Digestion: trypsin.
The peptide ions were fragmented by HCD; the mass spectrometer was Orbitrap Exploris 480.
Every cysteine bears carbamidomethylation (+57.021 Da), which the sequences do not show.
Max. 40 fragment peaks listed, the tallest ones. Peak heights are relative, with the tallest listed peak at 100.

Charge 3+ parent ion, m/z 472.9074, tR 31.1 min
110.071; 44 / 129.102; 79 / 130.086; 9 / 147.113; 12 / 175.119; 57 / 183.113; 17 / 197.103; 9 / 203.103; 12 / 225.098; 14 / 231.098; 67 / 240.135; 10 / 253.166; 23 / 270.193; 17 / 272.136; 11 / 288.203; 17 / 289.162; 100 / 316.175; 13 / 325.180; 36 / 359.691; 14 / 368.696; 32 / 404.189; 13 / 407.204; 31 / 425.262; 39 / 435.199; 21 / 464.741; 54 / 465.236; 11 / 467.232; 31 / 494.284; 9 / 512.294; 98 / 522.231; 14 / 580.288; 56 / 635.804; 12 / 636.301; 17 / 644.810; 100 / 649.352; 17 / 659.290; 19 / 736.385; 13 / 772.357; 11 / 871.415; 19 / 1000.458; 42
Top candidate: KEVEREELN(+0.98)NR
Confidence in the match: 98%
Close rivals: nothing close
Modifications: deamidation on N9
Theoretical neutral mass: 1415.7005 Da
Precursor error: -0.1 ppm
Share of listed intensity explained: 33%
Bonds covered: 5 of 10
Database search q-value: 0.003
Neutral mass: 1415.700 Da
Stretches of unproven order: V3-L8
Peak annotations:
m/z 175.119: y1
m/z 240.135: b2-H2O
m/z 272.136: y2-NH3
m/z 289.162: y2
m/z 404.189: y3
m/z 467.232: p-NH3^3
m/z 580.288: y9^2
m/z 635.804: y10-H2O^2
m/z 636.301: y10-NH3^2
m/z 644.810: y10^2